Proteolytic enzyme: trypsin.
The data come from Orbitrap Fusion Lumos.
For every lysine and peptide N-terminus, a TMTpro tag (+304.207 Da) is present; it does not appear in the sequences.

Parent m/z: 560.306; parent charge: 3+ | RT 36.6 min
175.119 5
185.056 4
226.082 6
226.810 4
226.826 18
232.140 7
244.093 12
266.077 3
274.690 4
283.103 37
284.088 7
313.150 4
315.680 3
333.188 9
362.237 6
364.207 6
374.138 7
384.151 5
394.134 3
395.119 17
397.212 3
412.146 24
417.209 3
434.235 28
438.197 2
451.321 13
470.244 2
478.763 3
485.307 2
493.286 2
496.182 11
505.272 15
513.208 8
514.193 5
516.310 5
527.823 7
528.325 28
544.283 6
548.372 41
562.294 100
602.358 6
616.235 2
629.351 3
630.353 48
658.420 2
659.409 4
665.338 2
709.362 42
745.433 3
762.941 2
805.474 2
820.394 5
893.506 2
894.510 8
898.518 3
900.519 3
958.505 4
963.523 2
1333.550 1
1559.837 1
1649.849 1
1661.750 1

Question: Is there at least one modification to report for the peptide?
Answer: Yes, report oxidation on M6.

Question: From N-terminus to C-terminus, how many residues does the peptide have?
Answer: Peptide length = 10 residues.

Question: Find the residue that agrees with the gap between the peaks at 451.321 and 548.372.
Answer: The separation is 97.051, consistent with proline (P) at residue mass 97.053.

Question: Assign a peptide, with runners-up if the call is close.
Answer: GPGNPM(ox)EQPK
Probability correct: 0.99

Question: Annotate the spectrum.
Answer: 274.690: y2²⁺, 362.237: b1, 451.321: y1, 516.310: b3, 548.372: y2, 602.358: a4, 630.353: b4, 658.420: y3-H2O, 659.409: y3-NH3, 805.474: y4

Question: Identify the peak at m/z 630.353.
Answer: The peak at m/z 630.353 is assigned to b4, which represents the first 4 residues (GPGN), charge 1+.

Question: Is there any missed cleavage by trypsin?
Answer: No.

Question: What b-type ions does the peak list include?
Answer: b1, b3 and b4.